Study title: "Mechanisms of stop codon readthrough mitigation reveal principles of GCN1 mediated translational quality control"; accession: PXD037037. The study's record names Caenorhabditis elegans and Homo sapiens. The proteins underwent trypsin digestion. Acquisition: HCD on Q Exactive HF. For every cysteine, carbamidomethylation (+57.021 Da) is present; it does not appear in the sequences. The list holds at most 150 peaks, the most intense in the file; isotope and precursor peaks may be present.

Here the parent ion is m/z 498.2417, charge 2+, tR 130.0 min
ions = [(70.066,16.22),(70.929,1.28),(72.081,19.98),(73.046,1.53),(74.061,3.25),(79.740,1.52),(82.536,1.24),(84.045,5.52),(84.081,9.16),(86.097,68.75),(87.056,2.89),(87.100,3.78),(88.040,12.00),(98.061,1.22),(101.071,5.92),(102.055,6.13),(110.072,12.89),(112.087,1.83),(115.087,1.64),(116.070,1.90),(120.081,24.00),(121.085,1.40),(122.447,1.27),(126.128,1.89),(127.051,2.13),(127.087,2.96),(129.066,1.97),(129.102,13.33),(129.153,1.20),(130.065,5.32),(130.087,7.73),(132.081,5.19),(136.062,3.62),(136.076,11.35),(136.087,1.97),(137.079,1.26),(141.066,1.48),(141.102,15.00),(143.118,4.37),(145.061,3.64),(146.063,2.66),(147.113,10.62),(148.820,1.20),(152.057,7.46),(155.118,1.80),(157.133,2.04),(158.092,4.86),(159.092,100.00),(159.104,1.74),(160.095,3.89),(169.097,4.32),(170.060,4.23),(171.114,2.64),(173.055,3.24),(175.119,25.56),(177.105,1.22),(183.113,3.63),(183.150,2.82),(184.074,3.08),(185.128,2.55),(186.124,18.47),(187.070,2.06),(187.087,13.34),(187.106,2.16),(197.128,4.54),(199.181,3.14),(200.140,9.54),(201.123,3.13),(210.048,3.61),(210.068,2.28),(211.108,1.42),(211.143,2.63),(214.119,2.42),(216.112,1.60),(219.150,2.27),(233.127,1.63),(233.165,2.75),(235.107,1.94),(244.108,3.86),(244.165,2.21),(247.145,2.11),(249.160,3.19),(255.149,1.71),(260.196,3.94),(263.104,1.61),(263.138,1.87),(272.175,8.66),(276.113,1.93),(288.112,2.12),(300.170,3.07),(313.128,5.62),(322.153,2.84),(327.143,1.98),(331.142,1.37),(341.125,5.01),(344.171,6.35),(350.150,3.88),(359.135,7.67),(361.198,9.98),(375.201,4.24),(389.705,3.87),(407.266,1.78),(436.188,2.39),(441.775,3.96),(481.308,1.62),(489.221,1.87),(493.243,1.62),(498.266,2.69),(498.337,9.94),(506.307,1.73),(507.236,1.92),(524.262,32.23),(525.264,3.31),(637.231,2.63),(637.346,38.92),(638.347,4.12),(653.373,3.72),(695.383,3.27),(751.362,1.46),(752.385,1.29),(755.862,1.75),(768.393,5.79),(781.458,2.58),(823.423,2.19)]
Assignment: DGWLYWR
Chance of being right: 95%
Close rivals: nothing close
Theoretical neutral mass: 994.4661 Da
Mass error: +2.8 ppm
Intensity explained: 48%
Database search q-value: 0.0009
Protein match: Large ribosomal subunit protein mL54 (mrpl-54, O17839)
Residues: 95-101
Order not shown by the fragments: D1-G2
Peak annotations: 175.119 y1 +R; 361.198 y2 +W; 524.262 y3 +Y; 637.346 y4 +L; 823.423 y5 +W; 173.055 b2 +DG; 359.135 b3 +W; 158.092 y1-17; 344.171 y2-17; 507.236 y3-17; 341.125 b3-18; 88.040 a1; 145.061 a2; 331.142 a3; 216.112 internal GW-28; 244.108 internal GW; 272.175 internal WL-28; 300.170 internal WL; 322.153 internal YW-28; 350.150 internal YW; 86.097 Imm-L/I; 112.087 Imm-R-17; 136.076 Imm-Y; 159.092 Imm-W; 87.100 Imm-L/I iso1; 137.079 Imm-Y iso1; 160.095 Imm-W iso1; 525.264 y3 iso1; 638.347 y4 iso1